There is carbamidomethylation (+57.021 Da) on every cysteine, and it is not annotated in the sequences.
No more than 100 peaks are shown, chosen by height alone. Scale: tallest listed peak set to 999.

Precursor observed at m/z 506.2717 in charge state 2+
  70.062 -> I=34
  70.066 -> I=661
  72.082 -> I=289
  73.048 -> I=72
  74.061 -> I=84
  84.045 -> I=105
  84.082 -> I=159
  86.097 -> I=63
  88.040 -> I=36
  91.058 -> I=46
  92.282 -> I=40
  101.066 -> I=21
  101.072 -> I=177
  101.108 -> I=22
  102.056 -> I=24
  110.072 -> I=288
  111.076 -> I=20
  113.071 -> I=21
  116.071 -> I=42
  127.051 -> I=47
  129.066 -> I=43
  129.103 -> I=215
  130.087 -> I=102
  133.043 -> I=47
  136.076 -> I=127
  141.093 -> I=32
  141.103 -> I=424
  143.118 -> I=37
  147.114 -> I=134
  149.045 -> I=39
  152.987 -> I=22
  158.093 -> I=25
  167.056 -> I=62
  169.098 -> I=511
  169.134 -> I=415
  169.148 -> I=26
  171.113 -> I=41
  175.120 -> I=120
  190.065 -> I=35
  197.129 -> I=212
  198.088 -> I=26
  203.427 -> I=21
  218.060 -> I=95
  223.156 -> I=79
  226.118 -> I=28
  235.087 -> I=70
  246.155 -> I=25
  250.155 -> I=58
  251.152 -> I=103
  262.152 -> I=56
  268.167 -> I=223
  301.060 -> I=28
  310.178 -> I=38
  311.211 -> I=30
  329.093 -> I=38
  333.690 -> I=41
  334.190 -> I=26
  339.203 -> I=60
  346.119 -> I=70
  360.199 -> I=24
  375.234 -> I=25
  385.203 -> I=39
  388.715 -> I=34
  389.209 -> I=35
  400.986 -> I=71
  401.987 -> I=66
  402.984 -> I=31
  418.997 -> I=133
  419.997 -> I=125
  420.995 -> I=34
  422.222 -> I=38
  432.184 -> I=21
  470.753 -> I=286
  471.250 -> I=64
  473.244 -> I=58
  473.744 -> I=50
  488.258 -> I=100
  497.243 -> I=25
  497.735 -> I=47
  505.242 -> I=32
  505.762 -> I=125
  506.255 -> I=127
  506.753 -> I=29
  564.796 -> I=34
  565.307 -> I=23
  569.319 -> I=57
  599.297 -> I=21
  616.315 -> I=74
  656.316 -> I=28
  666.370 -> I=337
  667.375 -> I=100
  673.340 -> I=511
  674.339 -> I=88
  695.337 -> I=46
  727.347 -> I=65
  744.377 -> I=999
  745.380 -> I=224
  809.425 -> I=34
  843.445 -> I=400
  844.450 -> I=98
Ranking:
- APVAGQQNAR (99%)
Modifications: none | Elemental formula: C41H70N16O14 | Theoretical neutral mass: 1010.5257 Da | Precursor mass error: +3.1 ppm | Intensity explained: 59% | Backbone bonds with an ion: 9 of 9 | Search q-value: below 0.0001 | Order taken from the database: none
Fragment annotation: imm. P = 70.066, imm. V = 72.082, imm. Q-NH3 = 84.045, imm. Q = 101.072, internal AG = 129.066, a(2) = 141.103, internal VA-CO = 143.118, y(1)-NH3 = 158.093, b(2) = 169.098, internal PV-CO = 169.134, internal VA = 171.113, y(1) = 175.120, internal PV = 197.129, y(2) = 246.155, b(3)-H2O = 250.155, b(3) = 268.167, b(4) = 339.203, y(3) = 360.199, y(8)^2+ = 422.222, y(9)^2+ = 470.753, y(4) = 488.258, y(5)-NH3 = 599.297, y(5) = 616.315, y(6)-NH3 = 656.316, y(6) = 673.340, y(6) 13C = 674.339, y(7)-NH3 = 727.347, y(7) = 744.377, y(7) 13C = 745.380, y(8) = 843.445, y(8) 13C = 844.450

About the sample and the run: Source species: Fusarium graminearum. Sample conditions: extract: stress granule-enriched fraction. The protease used was trypsin. Instrument for these spectra: Q Exactive.